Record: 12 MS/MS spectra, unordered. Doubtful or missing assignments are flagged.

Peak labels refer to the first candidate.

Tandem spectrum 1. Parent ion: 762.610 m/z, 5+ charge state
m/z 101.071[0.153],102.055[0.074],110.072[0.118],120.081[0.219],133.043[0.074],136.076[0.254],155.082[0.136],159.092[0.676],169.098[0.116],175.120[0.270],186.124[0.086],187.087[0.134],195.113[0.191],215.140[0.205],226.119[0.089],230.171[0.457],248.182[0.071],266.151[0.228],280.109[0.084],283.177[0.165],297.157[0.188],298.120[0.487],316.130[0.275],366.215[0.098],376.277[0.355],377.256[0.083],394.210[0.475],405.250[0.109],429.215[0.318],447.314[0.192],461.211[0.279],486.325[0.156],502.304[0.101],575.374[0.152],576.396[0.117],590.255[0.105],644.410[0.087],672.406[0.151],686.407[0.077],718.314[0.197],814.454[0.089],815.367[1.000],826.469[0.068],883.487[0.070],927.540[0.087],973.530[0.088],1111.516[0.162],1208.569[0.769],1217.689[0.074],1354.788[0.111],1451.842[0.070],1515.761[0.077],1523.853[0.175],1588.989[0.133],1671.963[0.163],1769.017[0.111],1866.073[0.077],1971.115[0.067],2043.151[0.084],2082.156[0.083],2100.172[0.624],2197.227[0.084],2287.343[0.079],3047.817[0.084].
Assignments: 175.120: y1 +R, 461.211: y5, 590.255: y6 +E, 718.314: y8 +GA, 815.367: y9 +P, 1111.516: y12 +PAQ, 1208.569: y13 +P, 1515.761: y16 +PPL, 316.130: b2 +[Acetyl]-SW, 429.215: b3 +L, 1217.689: b8, 2043.151: b15, 2100.172: b16 +G, 2197.227: b17 +P, 298.120: b2-H2O, 1769.017: b12-NH3, 2082.156: b16-H2O, 102.055: a1, 155.082: internal GP, 169.098: internal PA, 195.113: internal PP, 226.119: internal QP, 266.151: internal PPA, 297.157: internal PAQ, 394.210: internal PPAQ, 405.250: internal PPPL, 502.304: internal PPPPL, 101.071: immonium Q, 120.081: immonium F, 159.092: immonium W, 230.171: cleaved tag
ID: [Acetyl]-SWLFGINK[TMT6plex]GPK[TMT6plex]GEGAGPPPPLPPAQPGAEGGGDR
Assignment confidence: 90%
PTMs: acetylation on the N-terminus, a TMT 6/10/11-plex tag on K8 and a TMT 6/10/11-plex tag on K11; Molecular formula: C167[13C]8H268N44[15N]2O49; Calculated monoisotopic mass: 3808.0102 Da; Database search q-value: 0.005; Protein match: ATPase family AAA domain-containing protein 3A (ATAD3A, Q9NVI7); Location: 2-35; Taxon: Homo sapiens

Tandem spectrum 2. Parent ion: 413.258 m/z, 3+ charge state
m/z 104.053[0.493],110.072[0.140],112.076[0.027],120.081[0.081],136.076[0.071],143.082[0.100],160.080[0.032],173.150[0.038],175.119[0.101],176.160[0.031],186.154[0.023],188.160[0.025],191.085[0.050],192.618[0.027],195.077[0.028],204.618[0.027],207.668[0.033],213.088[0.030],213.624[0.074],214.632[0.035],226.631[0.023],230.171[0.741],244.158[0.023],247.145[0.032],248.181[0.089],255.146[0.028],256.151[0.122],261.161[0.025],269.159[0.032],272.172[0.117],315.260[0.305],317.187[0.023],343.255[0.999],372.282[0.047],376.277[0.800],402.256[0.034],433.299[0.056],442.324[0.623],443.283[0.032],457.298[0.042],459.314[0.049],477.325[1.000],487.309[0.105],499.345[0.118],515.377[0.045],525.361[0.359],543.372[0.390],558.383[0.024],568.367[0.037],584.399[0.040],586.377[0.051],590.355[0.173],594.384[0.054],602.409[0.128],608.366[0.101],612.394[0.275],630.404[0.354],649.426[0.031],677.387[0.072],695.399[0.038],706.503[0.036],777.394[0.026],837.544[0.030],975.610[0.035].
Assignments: 376.277: y1 +K[TMT6plex], 477.325: y2 +T, 608.366: y3 +M, 695.399: y4 +S, 343.255: b1 +[TMT6plex]-L, 442.324: b2 +V, 543.372: b3 +T, 630.404: b4 +S, 459.314: y2-H2O, 590.355: y3-H2O, 677.387: y4-H2O, 525.361: b3-H2O, 612.394: b4-H2O, 315.260: a1, 515.377: a3, 602.409: a4, 104.053: immonium M, 230.171: cleaved tag
ID: [TMT6plex]-LVTSMTK[TMT6plex]
Assignment confidence: 99%
PTMs: a TMT 6/10/11-plex tag on the N-terminus and a TMT 6/10/11-plex tag on K7; Molecular formula: C49[13C]8H102N10[15N]2O15S; Calculated monoisotopic mass: 1236.7517 Da; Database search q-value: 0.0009; Protein match: Laminin subunit beta-3 (LAMB3, Q13751); Location: 1028-1034; Taxon: Homo sapiens

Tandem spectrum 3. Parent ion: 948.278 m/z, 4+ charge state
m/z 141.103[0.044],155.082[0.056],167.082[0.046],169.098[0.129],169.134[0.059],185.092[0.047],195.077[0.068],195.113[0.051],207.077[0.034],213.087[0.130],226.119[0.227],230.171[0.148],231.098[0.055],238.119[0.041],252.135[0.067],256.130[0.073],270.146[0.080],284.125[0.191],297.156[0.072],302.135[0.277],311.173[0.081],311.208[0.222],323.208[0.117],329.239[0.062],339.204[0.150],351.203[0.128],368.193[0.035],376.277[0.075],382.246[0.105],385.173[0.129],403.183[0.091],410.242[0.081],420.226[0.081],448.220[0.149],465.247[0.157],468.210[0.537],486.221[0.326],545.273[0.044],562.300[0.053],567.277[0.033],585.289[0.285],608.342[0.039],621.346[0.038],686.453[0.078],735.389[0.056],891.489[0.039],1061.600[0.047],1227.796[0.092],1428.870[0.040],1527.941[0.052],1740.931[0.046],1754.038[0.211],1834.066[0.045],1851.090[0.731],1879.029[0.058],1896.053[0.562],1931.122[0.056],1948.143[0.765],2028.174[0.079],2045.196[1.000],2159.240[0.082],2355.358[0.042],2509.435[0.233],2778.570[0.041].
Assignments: 376.277: y1 +K[TMT6plex], 686.453: y4 +PGR, 1227.796: y7 +PSK[TMT6plex], 1428.870: y9 +SN, 1527.941: y10 +V, 1754.038: y12 +PE, 1851.090: y13 +P, 1948.143: y14 +P, 2045.196: y15 +P, 2159.240: y16 +N, 2355.358: y18 +PV, 2509.435: y20 +PG, 2778.570: y23 +PAT, 231.098: b2 +[Acetyl]-ST, 302.135: b3 +A, 403.183: b4 +T, 1834.066: y13-NH3, 1931.122: y14-NH3, 2028.174: y15-NH3, 213.087: b2-H2O, 284.125: b3-H2O, 385.173: b4-H2O, 486.221: b5-H2O, 585.289: b6-H2O, 141.103: internal AP-CO, 155.082: internal PG, 167.082: internal PS-H2O, 169.098: internal AP, 185.092: internal PS, 195.113: internal PP, 226.119: internal PAG, 238.119: internal TPG-H2O, 252.135: internal PGP, 256.130: internal TPG, 270.146: internal PAT, 297.156: internal APAG, 311.173: internal PVN, 339.204: internal VAPA, 351.203: internal PGPV, 368.193: internal GPVN, 465.247: internal PGPVN, 562.300: internal PGPVNP, 230.171: cleaved tag
ID: [Acetyl]-STATTVAPAGIPATPGPVNPPPPEVSNPSK[TMT6plex]PGRK[TMT6plex]
Assignment confidence: 90%
PTMs: acetylation on the N-terminus, a TMT 6/10/11-plex tag on K30 and a TMT 6/10/11-plex tag on K34; Molecular formula: C163[13C]8H279N43[15N]2O51; Calculated monoisotopic mass: 3789.0831 Da; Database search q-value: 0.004; Protein match: Bromodomain-containing protein 3 (BRD3, Q15059); Location: 2-35; Taxon: Homo sapiens

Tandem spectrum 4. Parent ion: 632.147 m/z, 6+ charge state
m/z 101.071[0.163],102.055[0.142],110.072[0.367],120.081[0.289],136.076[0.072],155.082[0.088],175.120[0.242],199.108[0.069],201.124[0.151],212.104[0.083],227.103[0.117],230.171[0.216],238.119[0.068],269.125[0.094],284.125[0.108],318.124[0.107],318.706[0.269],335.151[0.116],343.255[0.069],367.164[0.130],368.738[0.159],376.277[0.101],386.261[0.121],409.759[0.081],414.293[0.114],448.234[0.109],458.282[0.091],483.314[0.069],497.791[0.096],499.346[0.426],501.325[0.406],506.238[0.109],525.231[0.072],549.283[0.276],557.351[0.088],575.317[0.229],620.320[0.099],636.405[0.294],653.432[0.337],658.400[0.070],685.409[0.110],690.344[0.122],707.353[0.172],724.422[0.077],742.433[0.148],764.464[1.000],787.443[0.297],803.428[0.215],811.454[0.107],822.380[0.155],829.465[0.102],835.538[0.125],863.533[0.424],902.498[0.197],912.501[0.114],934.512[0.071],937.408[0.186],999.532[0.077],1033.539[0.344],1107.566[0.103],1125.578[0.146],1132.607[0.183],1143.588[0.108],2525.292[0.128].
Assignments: 175.120: y1 +R, 335.151: y2 +C[Carbamidomethyl], 448.234: y3 +I, 549.283: y4 +T, 620.320: y5 +A, 707.353: y6 +S, 822.380: y7 +D, 937.408: y8 +D, 343.255: b1 +[TMT6plex]-L, 414.293: b2 +A, 501.325: b3 +S, 685.409: b5 +PS, 742.433: b6 +G, 829.465: b7 +S, 318.124: y2-NH3, 483.314: b3-H2O, 724.422: b6-H2O, 811.454: b7-H2O, 912.501: b8-H2O, 999.532: b9-H2O, 1143.588: b11-H2O, 212.104: internal PGG, 269.125: internal PGGG, 284.125: internal PEG, 102.055: immonium E, 230.171: cleaved tag
ID: [TMT6plex]-LASPSGSTSSGLEVVAPEGTSAPGGGPGTLDDSATIC[Carbamidomethyl]R
Assignment confidence: 90%
PTMs: a TMT 6/10/11-plex tag on the N-terminus and carbamidomethylation on C37; Molecular formula: C154[13C]4H260N43[15N]O61S; Calculated monoisotopic mass: 3786.8421 Da; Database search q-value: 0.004; Protein match: Transcription intermediary factor 1-beta (TRIM28, Q13263); Location: 592-629; Taxon: Homo sapiens

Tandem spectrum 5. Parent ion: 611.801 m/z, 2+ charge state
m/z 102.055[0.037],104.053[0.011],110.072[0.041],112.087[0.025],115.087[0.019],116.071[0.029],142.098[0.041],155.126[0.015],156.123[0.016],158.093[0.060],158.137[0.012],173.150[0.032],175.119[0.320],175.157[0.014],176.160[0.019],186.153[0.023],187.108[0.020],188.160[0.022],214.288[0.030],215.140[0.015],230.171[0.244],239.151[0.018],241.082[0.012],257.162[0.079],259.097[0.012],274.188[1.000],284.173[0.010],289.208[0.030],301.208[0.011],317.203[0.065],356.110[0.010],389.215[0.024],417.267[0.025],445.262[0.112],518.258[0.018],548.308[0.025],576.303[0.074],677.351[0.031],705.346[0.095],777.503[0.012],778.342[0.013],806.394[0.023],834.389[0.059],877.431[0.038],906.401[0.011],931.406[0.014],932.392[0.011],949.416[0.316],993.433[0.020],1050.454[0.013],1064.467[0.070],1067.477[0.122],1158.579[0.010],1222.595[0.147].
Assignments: 175.119: y1 +R, 274.188: y2 +V, 389.215: y3 +D, 518.258: y4 +E, 778.342: y6 +ME, 906.401: y7 +Q, 317.203: b1 +[TMT6plex]-S, 445.262: b2 +Q, 576.303: b3 +M, 705.346: b4 +E, 834.389: b5 +E, 949.416: b6 +D, 158.093: y1-NH3, 257.162: y2-NH3, 931.406: b6-H2O, 932.392: b6-NH3, 289.208: a1, 417.267: a2, 548.308: a3, 677.351: a4, 806.394: a5, 1222.595: precursor, 102.055: immonium E, 104.053: immonium M, 112.087: immonium R-NH3, 230.171: cleaved tag
ID: [TMT6plex]-SQMEEDVR
Assignment confidence: 99%
PTMs: a TMT 6/10/11-plex tag on the N-terminus; Molecular formula: C46[13C]4H84N13[15N]O19S; Calculated monoisotopic mass: 1221.5862 Da; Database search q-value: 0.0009; Protein match: Laminin subunit beta-3 (LAMB3, Q13751); Location: 879-886; Taxon: Homo sapiens

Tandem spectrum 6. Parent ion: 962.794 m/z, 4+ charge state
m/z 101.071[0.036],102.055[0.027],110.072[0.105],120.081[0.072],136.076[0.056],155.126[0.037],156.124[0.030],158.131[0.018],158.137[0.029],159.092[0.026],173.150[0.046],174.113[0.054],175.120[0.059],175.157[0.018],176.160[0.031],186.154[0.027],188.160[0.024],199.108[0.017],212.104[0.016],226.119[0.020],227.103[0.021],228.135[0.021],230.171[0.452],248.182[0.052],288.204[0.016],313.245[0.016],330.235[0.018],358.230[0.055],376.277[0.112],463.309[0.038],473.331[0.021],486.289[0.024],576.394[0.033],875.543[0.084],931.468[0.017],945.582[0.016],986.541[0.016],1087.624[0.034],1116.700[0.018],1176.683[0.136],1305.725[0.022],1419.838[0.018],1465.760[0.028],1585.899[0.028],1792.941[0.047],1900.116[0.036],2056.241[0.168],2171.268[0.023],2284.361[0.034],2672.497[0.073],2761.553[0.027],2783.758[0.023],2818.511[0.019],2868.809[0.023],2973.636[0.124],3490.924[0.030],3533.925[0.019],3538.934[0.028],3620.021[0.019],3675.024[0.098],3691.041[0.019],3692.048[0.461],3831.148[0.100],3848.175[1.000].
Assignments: 376.277: y1 +K[TMT6plex], 463.309: y2 +S, 576.394: y3 +L, 875.543: y6 +LGE, 1087.624: y8 +PD, 1585.899: y12, 2056.241: y14 +K[TMT6plex]L, 2171.268: y15 +D, 2284.361: y16 +L, 2672.497: y19 +EC[Carbamidomethyl]V, 3490.924: y24, 358.230: b1 +[TMT6plex]-Q, 486.289: b2 +Q, 1176.683: b6, 1305.725: b7 +E, 1465.760: b8 +C[Carbamidomethyl], 1792.941: b11 +VLD, 2761.553: b17, 2973.636: b19 +PD, 330.235: a1, 3848.175: precursor, 101.071: immonium Q, 102.055: immonium E, 120.081: immonium F, 159.092: immonium W, 230.171: cleaved tag
ID: [TMT6plex]-QQAK[TMT6plex]FDEC[Carbamidomethyl]VLDK[TMT6plex]LGWVRPDLGELSK[TMT6plex]
Assignment confidence: 99%
PTMs: a TMT 6/10/11-plex tag on the N-terminus, a TMT 6/10/11-plex tag on K4, carbamidomethylation on C8, a TMT 6/10/11-plex tag on K12 and a TMT 6/10/11-plex tag on K25; Molecular formula: C162[13C]16H287N39[15N]4O48S; Calculated monoisotopic mass: 3847.1478 Da; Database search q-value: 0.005; Protein match: NADH dehydrogenase [ubiquinone] 1 alpha subcomplex subunit 8 (NDUFA8, P51970); Location: 103-127; Taxon: Homo sapiens

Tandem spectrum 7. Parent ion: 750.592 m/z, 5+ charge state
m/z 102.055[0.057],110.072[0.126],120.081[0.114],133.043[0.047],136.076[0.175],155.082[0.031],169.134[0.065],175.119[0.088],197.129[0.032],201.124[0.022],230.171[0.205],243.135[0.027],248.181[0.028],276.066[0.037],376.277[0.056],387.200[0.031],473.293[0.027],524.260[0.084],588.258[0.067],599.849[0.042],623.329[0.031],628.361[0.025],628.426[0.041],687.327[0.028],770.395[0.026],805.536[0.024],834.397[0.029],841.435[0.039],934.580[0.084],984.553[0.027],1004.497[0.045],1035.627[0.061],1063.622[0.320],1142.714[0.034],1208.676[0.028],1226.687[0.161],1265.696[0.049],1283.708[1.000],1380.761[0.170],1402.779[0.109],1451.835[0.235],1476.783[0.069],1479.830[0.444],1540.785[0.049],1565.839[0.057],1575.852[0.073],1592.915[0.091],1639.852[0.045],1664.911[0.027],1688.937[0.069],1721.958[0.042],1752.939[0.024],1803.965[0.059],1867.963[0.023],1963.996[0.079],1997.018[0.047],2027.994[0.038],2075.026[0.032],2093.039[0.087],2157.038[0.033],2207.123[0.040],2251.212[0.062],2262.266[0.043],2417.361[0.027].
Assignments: 175.119: y1 +R, 588.258: y4 +HM[Oxidation]E, 687.327: y5 +V, 834.397: y6 +F, 1540.785: y10, 1639.852: y11 +V, 1752.939: y12 +I, 1867.963: y13 +D, 623.329: y13+++, 2027.994: y14 +C[Carbamidomethyl], 2157.038: y15 +E, 805.536: b3 +[TMT6plex]-AK[TMT6plex]F, 934.580: b4 +E, 1063.622: b5 +E, 1226.687: b6 +Y, 1283.708: b7 +G, 1380.761: b8 +P, 1479.830: b9 +V, 1592.915: b10 +I, 1721.958: b11 +E, 1997.018: b13 +C[Carbamidomethyl]D, 387.200: y3-CH4SO, 524.260: y4-CH4SO, 770.395: y6-CH4SO, 841.435: y7-CH4SO, 1004.497: y8-CH4SO, 1476.783: y10-CH4SO, 1575.852: y11-CH4SO, 1688.937: y12-CH4SO, 1803.965: y13-CH4SO, 1963.996: y14-CH4SO, 2093.039: y15-CH4SO, 1208.676: b6-H2O, 1265.696: b7-H2O, 1035.627: a5, 1451.835: a9, 155.082: internal GP, 169.134: internal PV-CO, 197.129: internal PV, 243.135: internal IE, 276.066: internal C[Carbamidomethyl]D, 473.293: internal K[TMT6plex]D, 102.055: immonium E, 110.072: immonium H, 120.081: immonium F, 133.043: immonium C(cam), 136.076: immonium Y, 230.171: cleaved tag
ID: [TMT6plex]-AK[TMT6plex]FEEYGPVIEC[Carbamidomethyl]DIVK[TMT6plex]DYAFVHM[Oxidation]ER
Assignment confidence: 98%
PTMs: a TMT 6/10/11-plex tag on the N-terminus, a TMT 6/10/11-plex tag on K2, carbamidomethylation on C12, a TMT 6/10/11-plex tag on K16 and oxidation on M23; Molecular formula: C162[13C]12H265N36[15N]3O48S2; Calculated monoisotopic mass: 3747.9249 Da; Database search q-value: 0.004

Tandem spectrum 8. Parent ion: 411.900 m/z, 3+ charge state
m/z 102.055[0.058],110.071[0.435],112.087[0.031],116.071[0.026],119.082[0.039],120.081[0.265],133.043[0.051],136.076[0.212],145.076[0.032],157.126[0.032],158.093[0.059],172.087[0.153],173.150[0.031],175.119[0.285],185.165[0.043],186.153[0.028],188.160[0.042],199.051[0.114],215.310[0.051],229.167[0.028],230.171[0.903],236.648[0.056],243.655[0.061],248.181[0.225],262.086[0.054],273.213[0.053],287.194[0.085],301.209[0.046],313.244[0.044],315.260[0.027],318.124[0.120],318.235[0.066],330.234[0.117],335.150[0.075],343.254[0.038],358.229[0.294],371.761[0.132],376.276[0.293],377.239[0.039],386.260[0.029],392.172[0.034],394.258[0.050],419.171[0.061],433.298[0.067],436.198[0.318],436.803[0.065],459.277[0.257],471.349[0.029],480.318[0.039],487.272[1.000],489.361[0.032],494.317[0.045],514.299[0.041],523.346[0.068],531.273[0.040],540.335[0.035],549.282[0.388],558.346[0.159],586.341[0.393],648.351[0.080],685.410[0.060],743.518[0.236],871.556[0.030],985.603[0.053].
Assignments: 175.119: y1 +R, 335.150: y2 +C[Carbamidomethyl], 436.198: y3 +T, 549.282: y4 +L, 648.351: y5 +V, 287.194: b1 +[TMT6plex]-G, 358.229: b2 +A, 487.272: b3 +E, 586.341: b4 +V, 685.410: b5 +V, 158.093: y1-NH3, 318.124: y2-NH3, 419.171: y3-NH3, 531.273: y4-H2O, 330.234: a2, 459.277: a3, 558.346: a4, 262.086: internal TC[Carbamidomethyl], 102.055: immonium E, 112.087: immonium R-NH3, 133.043: immonium C(cam), 230.171: cleaved tag
ID: [TMT6plex]-GAEVVLTC[Carbamidomethyl]R
Assignment confidence: 99%
PTMs: a TMT 6/10/11-plex tag on the N-terminus and carbamidomethylation on C8; Molecular formula: C49[13C]4H93N14[15N]O16S; Calculated monoisotopic mass: 1232.6750 Da; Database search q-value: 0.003; Protein match: Obscurin-like protein 1 (OBSL1, O75147); Location: 142-150; Taxon: Homo sapiens

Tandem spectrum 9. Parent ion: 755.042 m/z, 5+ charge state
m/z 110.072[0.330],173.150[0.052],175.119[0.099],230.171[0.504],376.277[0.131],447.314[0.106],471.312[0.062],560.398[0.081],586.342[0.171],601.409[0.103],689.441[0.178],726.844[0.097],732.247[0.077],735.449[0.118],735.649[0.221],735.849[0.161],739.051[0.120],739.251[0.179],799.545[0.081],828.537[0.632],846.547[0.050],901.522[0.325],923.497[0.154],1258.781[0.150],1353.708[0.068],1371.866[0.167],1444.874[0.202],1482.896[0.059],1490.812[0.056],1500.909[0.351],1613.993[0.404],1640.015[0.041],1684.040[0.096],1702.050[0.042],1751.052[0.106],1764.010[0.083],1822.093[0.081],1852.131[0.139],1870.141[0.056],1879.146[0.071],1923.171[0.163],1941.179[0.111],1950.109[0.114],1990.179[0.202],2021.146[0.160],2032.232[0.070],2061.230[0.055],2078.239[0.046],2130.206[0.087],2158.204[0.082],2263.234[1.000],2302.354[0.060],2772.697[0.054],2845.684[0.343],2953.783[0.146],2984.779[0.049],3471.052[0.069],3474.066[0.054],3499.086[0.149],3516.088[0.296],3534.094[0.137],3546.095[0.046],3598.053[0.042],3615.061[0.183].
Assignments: 376.277: y1 +K[TMT6plex], 447.314: y2 +A, 560.398: y3 +L, 689.441: y4 +E, 901.522: y6 +PD, 1258.781: y7 +K[TMT6plex], 1371.866: y8 +I, 1500.909: y9 +E, 1613.993: y10 +L, 1751.052: y11 +H, 1822.093: y12 +A, 1990.179: y14 +PA, 846.547: b4, 1950.109: b12, 2021.146: b13 +A, 2158.204: b14 +H, 1482.896: y9-H2O, 828.537: b4-H2O, 1684.040: b10-H3PO4, 1764.010: b10-H2O, 1852.131: b12-H3PO4, 1923.171: b13-H3PO4, 2302.354: b16-H3PO4, 2772.697: b18-H3PO4, 2984.779: b20-H3PO4, 2130.206: a14, 735.449: precursor-H3PO4^5, 110.072: immonium H, 230.171: cleaved tag, 735.649: precursor-H3PO4^5 13C, 735.849: precursor-H3PO4^5 13C2
ID: [TMT6plex]-AK[TMT6plex]TSPVK[TMT6plex]SNT[Phospho]PAAHLEIK[TMT6plex]PDELAK[TMT6plex]
Assignment confidence: 50%
Could also be: [TMT6plex]-AK[TMT6plex]TSPVK[TMT6plex]S[Phospho]NTPAAHLEIK[TMT6plex]PDELAK[TMT6plex] (40%); [TMT6plex]-AK[TMT6plex]TS[Phospho]PVK[TMT6plex]SNTPAAHLEIK[TMT6plex]PDELAK[TMT6plex] (5%)
Localization is not certain.
Protein match: SPATS2-like protein (SPATS2L, Q9NUQ6); Location: 192-215; Taxon: Homo sapiens

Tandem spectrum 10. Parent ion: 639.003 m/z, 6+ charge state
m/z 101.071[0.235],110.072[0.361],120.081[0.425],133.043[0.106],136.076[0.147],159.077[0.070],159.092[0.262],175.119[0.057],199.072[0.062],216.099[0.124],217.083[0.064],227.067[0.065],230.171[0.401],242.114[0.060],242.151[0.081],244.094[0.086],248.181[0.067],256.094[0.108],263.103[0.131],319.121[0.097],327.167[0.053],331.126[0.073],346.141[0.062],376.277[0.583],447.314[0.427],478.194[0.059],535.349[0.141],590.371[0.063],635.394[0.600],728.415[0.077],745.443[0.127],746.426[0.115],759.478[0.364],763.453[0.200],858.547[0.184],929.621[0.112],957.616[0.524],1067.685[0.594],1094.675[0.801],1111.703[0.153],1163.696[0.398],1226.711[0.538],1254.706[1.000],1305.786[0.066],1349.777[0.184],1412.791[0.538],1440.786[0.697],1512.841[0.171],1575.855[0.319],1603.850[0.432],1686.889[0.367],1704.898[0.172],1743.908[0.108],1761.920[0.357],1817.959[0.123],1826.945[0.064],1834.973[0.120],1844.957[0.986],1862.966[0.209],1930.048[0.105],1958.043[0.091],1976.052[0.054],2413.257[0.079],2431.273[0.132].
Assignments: 376.277: y1 +K[TMT6plex], 447.314: y2 +A, 635.394: y4 +TS, 763.453: y5 +Q, 759.478: b3 +[TMT6plex]-K[TMT6plex]GD, 858.547: b4 +V, 957.616: b5 +V, 1094.675: b6 +H, 1254.706: b7 +C[Carbamidomethyl], 1440.786: b8 +W, 1603.850: b9 +Y, 1704.898: b10 +T, 1761.920: b11 +G, 1862.966: b12 +T, 1976.052: b13 +L, 745.443: y5-H2O, 746.426: y5-NH3, 1686.889: b10-H2O, 1743.908: b11-H2O, 1844.957: b12-H2O, 1958.043: b13-H2O, 929.621: a5, 1226.711: a7, 1412.791: a8, 1575.855: a9, 1834.973: a12, 159.077: internal TG, 199.072: internal DT-H2O, 216.099: internal TN, 217.083: internal DT, 242.151: internal LQ, 244.094: internal QD, 263.103: internal FD, 331.126: internal DTN, 478.194: internal FDTN, 101.071: immonium Q, 110.072: immonium H, 120.081: immonium F, 133.043: immonium C(cam), 136.076: immonium Y, 159.092: immonium W, 230.171: cleaved tag
ID: [TMT6plex]-K[TMT6plex]GDVVHC[Carbamidomethyl]WYTGTLQDGTVFDTNIQTSAK[TMT6plex]
Assignment confidence: 99%
PTMs: a TMT 6/10/11-plex tag on the N-terminus, a TMT 6/10/11-plex tag on K1, carbamidomethylation on C7 and a TMT 6/10/11-plex tag on K28; Molecular formula: C161[13C]12H269N40[15N]3O52S; Calculated monoisotopic mass: 3827.9761 Da; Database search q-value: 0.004; Protein match: Peptidyl-prolyl cis-trans isomerase FKBP3 (FKBP3, Q00688); Location: 127-154; Taxon: Homo sapiens

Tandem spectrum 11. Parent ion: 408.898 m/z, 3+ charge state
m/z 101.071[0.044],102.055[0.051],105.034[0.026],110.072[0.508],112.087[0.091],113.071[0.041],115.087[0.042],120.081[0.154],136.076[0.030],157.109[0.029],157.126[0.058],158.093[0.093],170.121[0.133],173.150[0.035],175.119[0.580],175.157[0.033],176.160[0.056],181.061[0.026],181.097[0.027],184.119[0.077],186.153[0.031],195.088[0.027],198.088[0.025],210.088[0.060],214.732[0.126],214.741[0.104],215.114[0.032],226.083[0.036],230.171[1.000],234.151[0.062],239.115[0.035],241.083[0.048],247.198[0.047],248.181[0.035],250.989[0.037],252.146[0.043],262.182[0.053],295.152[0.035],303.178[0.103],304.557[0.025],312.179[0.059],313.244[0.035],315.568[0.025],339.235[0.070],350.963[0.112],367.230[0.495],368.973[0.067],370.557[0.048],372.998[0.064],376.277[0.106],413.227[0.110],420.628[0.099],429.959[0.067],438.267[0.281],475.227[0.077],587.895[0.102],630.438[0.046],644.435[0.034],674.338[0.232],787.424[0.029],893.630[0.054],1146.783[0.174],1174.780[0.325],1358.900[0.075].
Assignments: 175.119: y1 +R, 312.179: y2 +H, 413.227: y3 +T, 674.338: y6 +GGF, 787.424: y7 +L, 367.230: b1 +[TMT6plex]-H, 184.119: b1++, 438.267: b2 +A, 157.109: y1-H2O, 158.093: y1-NH3, 295.152: y2-NH3, 339.235: a1, 110.072: immonium H, 112.087: immonium R-NH3, 120.081: immonium F, 230.171: cleaved tag
ID: [TMT6plex]-HALGGFTHR
Assignment confidence: 99%
PTMs: a TMT 6/10/11-plex tag on the N-terminus; Molecular formula: C52[13C]4H86N17[15N]O13; Calculated monoisotopic mass: 1223.6726 Da; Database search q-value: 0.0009; Protein match: Inhibin alpha chain (INHA, P05111); Location: 62-70; Taxon: Homo sapiens

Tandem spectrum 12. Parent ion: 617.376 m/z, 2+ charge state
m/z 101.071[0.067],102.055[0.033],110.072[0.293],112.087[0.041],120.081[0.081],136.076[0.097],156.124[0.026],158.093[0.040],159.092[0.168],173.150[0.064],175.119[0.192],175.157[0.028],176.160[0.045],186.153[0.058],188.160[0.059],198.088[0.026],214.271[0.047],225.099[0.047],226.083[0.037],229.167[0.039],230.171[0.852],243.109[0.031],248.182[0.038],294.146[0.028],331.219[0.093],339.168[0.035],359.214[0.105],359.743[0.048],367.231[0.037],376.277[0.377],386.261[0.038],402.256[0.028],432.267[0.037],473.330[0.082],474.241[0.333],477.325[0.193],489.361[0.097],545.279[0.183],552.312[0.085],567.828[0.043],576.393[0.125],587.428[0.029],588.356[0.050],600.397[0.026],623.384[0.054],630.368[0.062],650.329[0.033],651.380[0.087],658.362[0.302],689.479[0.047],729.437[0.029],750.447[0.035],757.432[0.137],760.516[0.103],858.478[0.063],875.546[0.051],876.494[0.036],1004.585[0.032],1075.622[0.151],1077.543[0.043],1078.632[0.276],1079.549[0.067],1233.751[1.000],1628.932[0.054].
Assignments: 376.277: y1 +K[TMT6plex], 477.325: y2 +T, 576.393: y3 +V, 689.479: y4 +L, 760.516: y5 +A, 875.546: y6 +D, 359.214: b1 +[TMT6plex]-E, 474.241: b2 +D, 545.279: b3 +A, 658.362: b4 +L, 757.432: b5 +V, 858.478: b6 +T, 331.219: a1, 630.368: a4, 729.437: a5, 1233.751: precursor, 102.055: immonium E, 230.171: cleaved tag
ID: [TMT6plex]-EDALVTK[TMT6plex]
Assignment confidence: 99%
PTMs: a TMT 6/10/11-plex tag on the N-terminus and a TMT 6/10/11-plex tag on K7; Molecular formula: C49[13C]8H98N10[15N]2O17; Calculated monoisotopic mass: 1232.7382 Da; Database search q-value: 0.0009; Protein match: rRNA 2'-O-methyltransferase fibrillarin (FBL, P22087); Location: 103-109; Taxon: Homo sapiens

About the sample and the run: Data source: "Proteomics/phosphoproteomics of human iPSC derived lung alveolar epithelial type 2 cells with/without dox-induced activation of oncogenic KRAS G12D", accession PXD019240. Organism of origin: Homo sapiens. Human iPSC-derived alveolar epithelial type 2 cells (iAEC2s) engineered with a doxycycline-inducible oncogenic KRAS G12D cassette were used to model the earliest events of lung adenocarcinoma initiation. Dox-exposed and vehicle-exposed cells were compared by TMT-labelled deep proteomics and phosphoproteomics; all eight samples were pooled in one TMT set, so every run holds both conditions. Proteins were digested with trypsin. Source instrument: Q Exactive HF-X. Where isotope peaks gave a fragment's charge, it was converted to its singly charged m/z.